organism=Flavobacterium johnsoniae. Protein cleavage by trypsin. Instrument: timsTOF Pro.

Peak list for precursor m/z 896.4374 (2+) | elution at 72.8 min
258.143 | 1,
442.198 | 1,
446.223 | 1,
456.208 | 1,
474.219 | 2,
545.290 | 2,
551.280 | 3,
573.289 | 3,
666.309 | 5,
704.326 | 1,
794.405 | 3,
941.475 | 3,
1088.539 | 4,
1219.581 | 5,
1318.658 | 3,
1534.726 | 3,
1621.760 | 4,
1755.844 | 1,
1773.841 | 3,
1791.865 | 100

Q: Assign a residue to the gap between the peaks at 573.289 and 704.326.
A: gap=131.037; residue=methionine (M); residue mass=131.040

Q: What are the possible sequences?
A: {"GLSSEVMFFKDFQEK": "high, 99%"}

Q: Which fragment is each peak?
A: b3+ at 258.143, a5+ at 446.223, b5-H2O+ at 456.208, b5+ at 474.219, a6+ at 545.290, y4+ at 551.280, b6+ at 573.289, y5+ at 666.309, b7+ at 704.326, y6+ at 794.405, y7+ at 941.475, y8+ at 1088.539, y9+ at 1219.581, y10+ at 1318.658, y12+ at 1534.726, y13+ at 1621.760, parent+ at 1791.865

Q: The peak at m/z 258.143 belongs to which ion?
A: The peak at m/z 258.143 is the ion b3+, which here means the first 3 residues (GLS), charge 1+.

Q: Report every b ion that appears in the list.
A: b3, b5, b6 and b7.

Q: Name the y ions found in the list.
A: y4, y5, y6, y7, y8, y9, y10, y12 and y13.